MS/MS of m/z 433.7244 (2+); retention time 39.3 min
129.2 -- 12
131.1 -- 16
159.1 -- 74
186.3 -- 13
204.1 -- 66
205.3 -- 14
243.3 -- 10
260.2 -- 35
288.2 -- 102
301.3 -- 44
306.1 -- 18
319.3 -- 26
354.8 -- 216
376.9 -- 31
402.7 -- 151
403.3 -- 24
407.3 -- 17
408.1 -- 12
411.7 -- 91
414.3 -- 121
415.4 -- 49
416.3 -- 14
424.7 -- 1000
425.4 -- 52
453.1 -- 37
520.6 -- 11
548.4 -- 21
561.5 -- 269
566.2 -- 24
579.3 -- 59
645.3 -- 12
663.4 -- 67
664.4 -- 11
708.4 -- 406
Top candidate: GTFFLN(-nh3)GK, probability 0.90
PTMs: ammonia loss on N6 | Intensity explained: 79% | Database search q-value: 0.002 | Observed mass: 865.434 Da | Residues whose order the peaks leave open: G1-T2, G7-K8
Ions assigned: 424.7 (precursor-H2O(2+)), 708.4 (y6), 561.5 (y5), 354.8 (y6(2+)), 414.3 (y4), 288.2 (b3-H2O), 159.1 (b2), 663.4 (b6), 204.1 (y2), 301.3 (y3), 453.1 (b4), 566.2 (b5), 548.4 (b5-H2O), 664.4 (b6 M+1)

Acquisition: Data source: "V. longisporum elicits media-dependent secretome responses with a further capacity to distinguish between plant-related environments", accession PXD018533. Material from Verticillium longisporum was analysed. Digested with trypsin. MS instrument: LTQ Orbitrap Velos | fragmentation: CID. The fragment scans are low resolution (about ±0.5 m/z).